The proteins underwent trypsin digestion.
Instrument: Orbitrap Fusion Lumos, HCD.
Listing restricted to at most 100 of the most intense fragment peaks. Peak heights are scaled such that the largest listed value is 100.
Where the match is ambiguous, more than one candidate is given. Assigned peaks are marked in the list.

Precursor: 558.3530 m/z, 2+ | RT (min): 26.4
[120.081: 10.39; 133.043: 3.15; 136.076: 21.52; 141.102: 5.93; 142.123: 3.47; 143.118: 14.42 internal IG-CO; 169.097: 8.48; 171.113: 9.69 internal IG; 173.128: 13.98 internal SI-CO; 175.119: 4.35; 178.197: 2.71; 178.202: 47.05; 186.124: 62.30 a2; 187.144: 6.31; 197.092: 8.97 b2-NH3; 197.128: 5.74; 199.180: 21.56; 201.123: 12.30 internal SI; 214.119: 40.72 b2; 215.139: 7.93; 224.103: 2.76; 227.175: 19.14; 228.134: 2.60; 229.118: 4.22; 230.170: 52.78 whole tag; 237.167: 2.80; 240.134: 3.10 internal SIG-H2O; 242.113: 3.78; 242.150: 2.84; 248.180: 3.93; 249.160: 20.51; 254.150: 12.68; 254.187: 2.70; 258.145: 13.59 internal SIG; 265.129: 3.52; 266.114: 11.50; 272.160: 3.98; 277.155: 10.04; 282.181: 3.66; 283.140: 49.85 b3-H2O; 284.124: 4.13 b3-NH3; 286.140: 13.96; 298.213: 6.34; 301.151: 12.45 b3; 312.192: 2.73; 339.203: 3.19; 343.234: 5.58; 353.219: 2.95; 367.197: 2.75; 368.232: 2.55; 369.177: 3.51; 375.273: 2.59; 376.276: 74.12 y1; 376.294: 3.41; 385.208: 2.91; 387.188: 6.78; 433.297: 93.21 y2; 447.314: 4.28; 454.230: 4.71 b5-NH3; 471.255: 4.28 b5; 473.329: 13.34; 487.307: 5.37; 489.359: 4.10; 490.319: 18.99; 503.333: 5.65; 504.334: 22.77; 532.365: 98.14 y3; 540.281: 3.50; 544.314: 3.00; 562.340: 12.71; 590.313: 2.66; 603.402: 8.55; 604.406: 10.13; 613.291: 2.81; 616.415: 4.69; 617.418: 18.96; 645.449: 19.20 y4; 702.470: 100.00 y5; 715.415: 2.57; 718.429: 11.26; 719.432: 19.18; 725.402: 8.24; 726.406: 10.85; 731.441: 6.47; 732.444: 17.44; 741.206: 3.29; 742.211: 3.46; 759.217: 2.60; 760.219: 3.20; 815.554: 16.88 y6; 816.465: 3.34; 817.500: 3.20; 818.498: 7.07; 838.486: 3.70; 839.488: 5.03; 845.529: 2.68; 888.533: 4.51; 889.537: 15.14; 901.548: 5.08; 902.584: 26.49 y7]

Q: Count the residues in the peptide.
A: Residue count: 9.

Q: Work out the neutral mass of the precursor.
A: 1114.691 Da, calculated as (m/z − 1.00728) × 2.

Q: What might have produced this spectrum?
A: NVSIGIVGK(tmt)
Estimated confidence: 0.99

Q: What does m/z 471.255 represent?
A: m/z: 471.255 | Ion: b5 | Description: the first 5 residues (NVSIG), charge 1+

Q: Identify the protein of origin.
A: Proteasome subunit alpha type-1 (Psma1, Q9R1P4), residues 209 to 217.